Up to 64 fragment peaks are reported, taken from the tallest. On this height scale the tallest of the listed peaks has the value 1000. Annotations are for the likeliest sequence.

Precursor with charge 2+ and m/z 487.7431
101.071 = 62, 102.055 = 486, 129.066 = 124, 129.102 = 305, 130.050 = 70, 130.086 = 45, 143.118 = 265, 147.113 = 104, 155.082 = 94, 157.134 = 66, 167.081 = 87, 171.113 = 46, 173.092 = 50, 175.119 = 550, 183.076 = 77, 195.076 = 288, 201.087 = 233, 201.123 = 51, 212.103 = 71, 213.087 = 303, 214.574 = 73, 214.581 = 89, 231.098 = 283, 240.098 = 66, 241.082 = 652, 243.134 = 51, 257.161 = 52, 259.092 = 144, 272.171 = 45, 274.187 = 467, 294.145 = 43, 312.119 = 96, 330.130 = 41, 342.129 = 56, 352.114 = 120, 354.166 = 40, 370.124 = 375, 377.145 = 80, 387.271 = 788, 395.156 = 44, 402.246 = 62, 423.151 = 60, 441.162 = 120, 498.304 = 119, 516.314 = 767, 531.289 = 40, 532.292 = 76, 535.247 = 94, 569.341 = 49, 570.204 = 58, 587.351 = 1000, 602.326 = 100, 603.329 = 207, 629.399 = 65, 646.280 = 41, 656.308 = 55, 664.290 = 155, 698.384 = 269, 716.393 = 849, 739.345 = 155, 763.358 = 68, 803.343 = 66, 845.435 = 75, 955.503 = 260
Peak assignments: {"y1": 175.119, "y2": 274.187, "y3": 387.271, "y4": 516.314, "y5": 587.351, "y6": 716.393, "y7": 845.435, "b2": 259.092, "y2-NH3": 257.161, "y4-H2O": 498.304, "y5-H2O": 569.341, "y6-H2O": 698.384, "b2-H2O": 241.082, "b3-H2O": 370.124, "b4-H2O": 441.162, "b5-H2O": 570.204, "a1": 102.055, "a2": 231.098, "internal EA-CO": 173.092, "internal EA-H2O": 183.076, "internal EA": 201.087, "internal EL": 243.134, "internal EEA-H2O": 312.119, "internal EEA": 330.130}
ID: EEEAELVR
Confidence in the match: 99%
Runners-up: n/a
Calculated mass: 973.4716 Da | Error: +0.0 ppm | Bonds covered: 7 of 7 | Protein: Alpha-ketoglutarate-dependent dioxygenase alkB homolog 4 (ALKBH4, Q9NXW9) | Location: 83-90 | Organism: Homo sapiens

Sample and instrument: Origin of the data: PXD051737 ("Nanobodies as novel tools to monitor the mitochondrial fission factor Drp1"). The material is from Homo sapiens. Recorded for this sample: strain: HEK293; material: cell lysate pull-down (bound fraction); extract: nanotrap immunoprecipitation. Proteins were proteolysed with trypsin. Measured on Q Exactive HF. The peak lists were processed by MaxQuant, which moves fragments of known charge to their 1+ m/z.